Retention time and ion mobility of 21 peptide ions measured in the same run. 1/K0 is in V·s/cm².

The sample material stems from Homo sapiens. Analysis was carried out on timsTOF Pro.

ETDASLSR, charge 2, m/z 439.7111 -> 1/K0 0.784, RT 14.2 min
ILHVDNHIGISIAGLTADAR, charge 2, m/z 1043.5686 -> 1/K0 1.272, RT 68.7 min
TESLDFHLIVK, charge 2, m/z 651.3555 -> 1/K0 0.967, RT 62.3 min
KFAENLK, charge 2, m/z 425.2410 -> 1/K0 0.800, RT 15.8 min
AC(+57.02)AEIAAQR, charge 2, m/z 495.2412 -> 1/K0 0.824, RT 18.9 min
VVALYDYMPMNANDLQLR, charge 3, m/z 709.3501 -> 1/K0 0.908, RT 64.8 min
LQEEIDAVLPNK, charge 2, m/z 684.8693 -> 1/K0 0.980, RT 55.6 min
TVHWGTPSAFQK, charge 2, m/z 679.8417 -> 1/K0 0.950, RT 40.1 min
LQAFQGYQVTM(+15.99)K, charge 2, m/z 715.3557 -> 1/K0 0.994, RT 45.5 min
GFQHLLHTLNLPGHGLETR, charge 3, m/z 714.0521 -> 1/K0 1.003, RT 58.5 min
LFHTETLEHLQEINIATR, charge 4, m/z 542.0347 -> 1/K0 0.868, RT 63.3 min
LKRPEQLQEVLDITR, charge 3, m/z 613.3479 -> 1/K0 0.842, RT 55.8 min
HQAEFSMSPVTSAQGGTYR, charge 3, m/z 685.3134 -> 1/K0 0.870, RT 44.3 min
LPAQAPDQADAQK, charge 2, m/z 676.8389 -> 1/K0 0.975, RT 26.5 min
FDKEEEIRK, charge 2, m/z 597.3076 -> 1/K0 0.897, RT 15.7 min
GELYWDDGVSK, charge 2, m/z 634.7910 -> 1/K0 0.941, RT 49.8 min
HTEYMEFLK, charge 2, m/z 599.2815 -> 1/K0 0.925, RT 47.2 min
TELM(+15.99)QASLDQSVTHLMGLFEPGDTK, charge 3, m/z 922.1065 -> 1/K0 1.003, RT 95.2 min
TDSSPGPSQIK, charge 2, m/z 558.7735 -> 1/K0 0.866, RT 21.5 min
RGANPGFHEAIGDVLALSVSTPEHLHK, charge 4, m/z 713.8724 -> 1/K0 1.031, RT 66.8 min
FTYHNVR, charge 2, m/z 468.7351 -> 1/K0 0.831, RT 19.1 min